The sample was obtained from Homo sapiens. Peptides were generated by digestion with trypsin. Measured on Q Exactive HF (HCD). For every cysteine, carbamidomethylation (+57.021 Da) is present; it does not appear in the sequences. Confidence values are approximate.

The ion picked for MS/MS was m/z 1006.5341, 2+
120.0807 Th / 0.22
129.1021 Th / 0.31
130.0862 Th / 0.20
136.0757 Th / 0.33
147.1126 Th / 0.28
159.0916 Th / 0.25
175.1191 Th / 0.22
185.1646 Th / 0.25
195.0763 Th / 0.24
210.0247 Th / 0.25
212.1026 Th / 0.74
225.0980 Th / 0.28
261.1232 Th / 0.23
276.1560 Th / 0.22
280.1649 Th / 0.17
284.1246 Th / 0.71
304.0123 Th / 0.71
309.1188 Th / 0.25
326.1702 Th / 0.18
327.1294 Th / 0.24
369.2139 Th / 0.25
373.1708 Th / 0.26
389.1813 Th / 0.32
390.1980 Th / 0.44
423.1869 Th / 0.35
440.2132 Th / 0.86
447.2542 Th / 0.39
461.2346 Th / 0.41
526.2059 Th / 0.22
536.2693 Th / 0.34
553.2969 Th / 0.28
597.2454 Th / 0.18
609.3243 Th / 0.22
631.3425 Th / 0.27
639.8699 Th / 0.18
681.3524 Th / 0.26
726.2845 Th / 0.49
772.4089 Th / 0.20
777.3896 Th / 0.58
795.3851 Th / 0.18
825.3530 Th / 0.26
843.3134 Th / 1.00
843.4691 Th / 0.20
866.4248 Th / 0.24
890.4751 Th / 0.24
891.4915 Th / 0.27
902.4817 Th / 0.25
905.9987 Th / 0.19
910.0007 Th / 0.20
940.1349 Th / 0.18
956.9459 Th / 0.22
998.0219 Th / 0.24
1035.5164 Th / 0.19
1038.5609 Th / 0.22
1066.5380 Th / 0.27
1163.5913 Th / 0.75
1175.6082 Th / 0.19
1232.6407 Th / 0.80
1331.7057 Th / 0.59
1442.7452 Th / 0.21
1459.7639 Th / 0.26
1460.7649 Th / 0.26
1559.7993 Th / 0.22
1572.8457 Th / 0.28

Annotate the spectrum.
147.1126: y1 +K; 276.1560: y2 +E; 390.1980: y3 +N; 461.2346: y4 +A; 631.3425: y6 +GL; 891.4915: y8 +LF; 1038.5609: y9 +F; 1175.6082: y10 +H; 1232.6407: y11 +G; 1331.7057: y12 +V; 1459.7639: y13 +Q; 1572.8457: y14 +I; 843.4691: y15++ +L; 212.1026: b2 +NP; 327.1294: b3 +D; 440.2132: b4 +L; 553.2969: b5 +I; 681.3524: b6 +Q; 129.1021: y1-H2O; 130.0862: y1-NH3; 373.1708: y3-NH3; 1442.7452: y13-NH3; 195.0763: b2-NH3; 309.1188: b3-H2O; 423.1869: b4-NH3; 536.2693: b5-NH3; 609.3243: b11-NH3++; 998.0219: prec-NH3++; 326.1702: internal PDL; 120.0807: immonium F; 1460.7649: y13 isotope

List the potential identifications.
* NPDLIQVGHFLFGLANEK (confident)